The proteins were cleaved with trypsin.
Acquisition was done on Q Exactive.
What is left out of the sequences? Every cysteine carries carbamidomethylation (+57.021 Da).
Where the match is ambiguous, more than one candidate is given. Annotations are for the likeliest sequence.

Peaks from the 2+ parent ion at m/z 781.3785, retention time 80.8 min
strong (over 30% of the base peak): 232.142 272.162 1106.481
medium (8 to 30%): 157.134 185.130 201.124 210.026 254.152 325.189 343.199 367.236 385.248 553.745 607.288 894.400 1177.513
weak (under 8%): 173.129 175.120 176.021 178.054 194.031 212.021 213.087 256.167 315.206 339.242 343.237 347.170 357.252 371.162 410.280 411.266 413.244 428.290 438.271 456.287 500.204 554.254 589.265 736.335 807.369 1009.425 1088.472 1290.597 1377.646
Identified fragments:
* 175.120 = y1 +R
* 232.142 = y2 +G
* 347.170 = y3 +N(+0.98)
* 607.288 = y5 +PY
* 736.335 = y6 +E
* 807.369 = y7 +A
* 894.400 = y8 +S
* 1009.425 = y9 +D
* 1106.481 = y10 +P
* 553.745 = y10 2+
* 1177.513 = y11 +A
* 589.265 = y11 2+
* 1290.597 = y12 +L
* 1377.646 = y13 +S
* 185.130 = b2 +AI
* 272.162 = b3 +S
* 385.248 = b4 +L
* 456.287 = b5 +A
* 1088.472 = y10-H2O
* 254.152 = b3-H2O
* 367.236 = b4-H2O
* 438.271 = b5-H2O
* 157.134 = a2
* 357.252 = a4
* 428.290 = a5
* 173.129 = int. IS-CO
* 201.124 = int. IS
* 213.087 = int. PD
* 371.162 = int. APDS
* 500.204 = int. PDSAE
Candidates, best first: {"AISLAPDSAEPYN(+0.98)GR": "99%"}
Elemental formula: C67H104N18O25
Theoretical neutral mass: 1560.7420 Da
Mass error: +0.3 ppm
Matched intensity: 81%
Backbone bonds with an ion: 12 of 14
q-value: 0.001
Observed mass: 1560.742 Da